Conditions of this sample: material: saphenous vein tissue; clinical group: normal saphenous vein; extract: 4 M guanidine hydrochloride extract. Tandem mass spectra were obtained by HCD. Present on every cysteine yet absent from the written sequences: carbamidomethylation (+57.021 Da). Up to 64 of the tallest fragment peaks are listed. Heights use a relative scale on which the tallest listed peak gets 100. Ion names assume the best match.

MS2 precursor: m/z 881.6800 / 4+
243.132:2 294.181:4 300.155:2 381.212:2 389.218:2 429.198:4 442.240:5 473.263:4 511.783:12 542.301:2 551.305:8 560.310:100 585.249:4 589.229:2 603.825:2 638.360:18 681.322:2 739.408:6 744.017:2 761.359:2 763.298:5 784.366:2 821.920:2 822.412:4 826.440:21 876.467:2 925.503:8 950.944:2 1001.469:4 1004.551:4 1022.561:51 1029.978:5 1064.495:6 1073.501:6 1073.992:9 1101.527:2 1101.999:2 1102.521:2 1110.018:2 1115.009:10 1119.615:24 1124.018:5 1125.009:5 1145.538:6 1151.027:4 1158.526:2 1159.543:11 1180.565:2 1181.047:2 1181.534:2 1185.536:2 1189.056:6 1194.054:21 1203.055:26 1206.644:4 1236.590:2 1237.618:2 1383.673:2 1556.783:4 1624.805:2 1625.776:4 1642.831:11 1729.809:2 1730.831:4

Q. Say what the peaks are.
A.
- y4, 442.240
- y6 +PV, 638.360
- y7 +T, 739.408
- y8 +S, 826.440
- y9 +V, 925.503
- y10 +P, 1022.561
- y10++, 511.783
- y11 +P, 1119.615
- y11++, 560.310
- y12 +S, 1206.644
- y12++, 603.825
- b3 +ADL, 300.155
- b4 +E, 429.198
- b5 +C, 589.229
- b7 +SS, 763.298
- b17++, 950.944
- b18++ +T, 1001.469
- b19++ +G, 1029.978
- b20++ +S, 1073.501
- b21++ +T, 1124.018
- b22++ +A, 1159.543
- b23++ +S, 1203.055
- y10-H2O, 1004.551
- y11-H2O++, 551.305
- b20-H2O++, 1064.495
- b21-H2O++, 1115.009
- b22-NH3++, 1151.027
- b23-H2O++, 1194.054
- int(LE), 243.132
- int(PPV), 294.181
- int(SPPV), 381.212
- int(PYK), 389.218

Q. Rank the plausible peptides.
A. ADLECSSPYKPRPPQSSTGSTASPPVSTPVTGHK - 0.99

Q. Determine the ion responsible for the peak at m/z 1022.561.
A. The ion y10 accounts for m/z 1022.561: the last 10 residues (PVSTPVTGHK), charge 1+.

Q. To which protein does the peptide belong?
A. Lipoma-preferred partner (LPP, Q93052), residues 129 to 162.

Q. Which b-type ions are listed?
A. b3, b4, b5, b7, b17, b18, b19, b20, b21, b22 and b23.

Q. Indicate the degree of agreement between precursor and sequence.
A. The expected m/z is 881.6835, making the error -4.0 ppm.